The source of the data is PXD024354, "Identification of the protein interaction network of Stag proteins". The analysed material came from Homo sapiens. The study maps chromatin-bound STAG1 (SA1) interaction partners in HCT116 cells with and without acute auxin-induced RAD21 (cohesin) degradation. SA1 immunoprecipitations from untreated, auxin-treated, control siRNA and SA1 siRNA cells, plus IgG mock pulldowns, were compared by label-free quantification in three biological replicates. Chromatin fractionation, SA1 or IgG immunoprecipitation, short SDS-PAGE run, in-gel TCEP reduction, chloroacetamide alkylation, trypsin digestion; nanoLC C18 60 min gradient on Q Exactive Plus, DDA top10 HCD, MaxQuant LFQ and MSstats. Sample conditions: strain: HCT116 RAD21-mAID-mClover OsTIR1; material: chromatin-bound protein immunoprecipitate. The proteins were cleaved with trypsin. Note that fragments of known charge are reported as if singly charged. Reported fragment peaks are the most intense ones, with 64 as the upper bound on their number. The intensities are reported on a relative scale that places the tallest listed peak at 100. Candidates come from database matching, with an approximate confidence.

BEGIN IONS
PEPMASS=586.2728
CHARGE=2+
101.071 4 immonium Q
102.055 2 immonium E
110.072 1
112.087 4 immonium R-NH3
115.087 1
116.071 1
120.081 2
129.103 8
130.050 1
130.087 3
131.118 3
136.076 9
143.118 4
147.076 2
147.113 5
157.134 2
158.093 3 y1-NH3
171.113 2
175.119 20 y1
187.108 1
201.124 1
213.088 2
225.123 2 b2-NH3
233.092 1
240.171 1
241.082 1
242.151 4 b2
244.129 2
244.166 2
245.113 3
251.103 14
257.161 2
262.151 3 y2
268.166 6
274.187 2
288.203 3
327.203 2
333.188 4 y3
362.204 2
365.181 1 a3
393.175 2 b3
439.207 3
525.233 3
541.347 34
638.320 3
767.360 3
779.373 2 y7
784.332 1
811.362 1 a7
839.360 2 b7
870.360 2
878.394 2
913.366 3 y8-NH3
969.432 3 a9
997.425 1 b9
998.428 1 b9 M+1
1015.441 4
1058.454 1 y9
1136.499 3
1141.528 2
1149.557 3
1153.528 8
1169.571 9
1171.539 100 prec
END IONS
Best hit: LQESVMEASR and a sodium ion in place of a proton (+21.982 Da), position not fixed by the fragments
How sure: low, 40%